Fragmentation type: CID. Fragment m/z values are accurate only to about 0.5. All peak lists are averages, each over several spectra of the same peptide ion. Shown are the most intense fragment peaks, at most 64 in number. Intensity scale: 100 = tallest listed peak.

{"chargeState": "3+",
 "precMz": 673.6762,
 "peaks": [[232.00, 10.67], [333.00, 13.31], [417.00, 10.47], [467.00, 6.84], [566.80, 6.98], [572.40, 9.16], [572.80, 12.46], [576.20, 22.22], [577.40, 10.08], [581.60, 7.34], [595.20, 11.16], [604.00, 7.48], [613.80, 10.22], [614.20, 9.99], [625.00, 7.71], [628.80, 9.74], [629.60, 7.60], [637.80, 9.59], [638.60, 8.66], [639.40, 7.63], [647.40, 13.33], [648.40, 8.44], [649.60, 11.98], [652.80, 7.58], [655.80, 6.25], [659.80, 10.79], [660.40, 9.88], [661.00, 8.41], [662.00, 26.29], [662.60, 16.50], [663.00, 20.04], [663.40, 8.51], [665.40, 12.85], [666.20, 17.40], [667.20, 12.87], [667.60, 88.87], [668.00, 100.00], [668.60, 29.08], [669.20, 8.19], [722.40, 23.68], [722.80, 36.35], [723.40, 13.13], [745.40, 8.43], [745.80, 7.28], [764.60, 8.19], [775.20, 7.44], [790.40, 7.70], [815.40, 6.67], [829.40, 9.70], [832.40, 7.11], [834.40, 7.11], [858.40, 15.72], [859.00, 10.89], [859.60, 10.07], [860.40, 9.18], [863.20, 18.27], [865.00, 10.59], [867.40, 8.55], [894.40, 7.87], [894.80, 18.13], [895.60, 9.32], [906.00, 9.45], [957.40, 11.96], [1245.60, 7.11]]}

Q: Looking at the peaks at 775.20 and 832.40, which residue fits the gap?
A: The distance between the peaks is 57.20, which fits the residue mass of glycine (G), 57.02.

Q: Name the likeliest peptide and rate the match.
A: FQIQDIIVETGQADQTGR
Reliability: almost certain, 99%
Lower-ranked matches: none close

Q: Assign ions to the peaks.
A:
232.00  y2
333.00  y3
467.00  y9++
576.20  y5
613.80  b11-H2O++
628.80  y12-H2O++
637.80  y12++
668.00  p-H2O+++
722.80  b13++
745.40  b6
775.20  y7
832.40  y8
858.40  b7
894.40  b16++
957.40  b8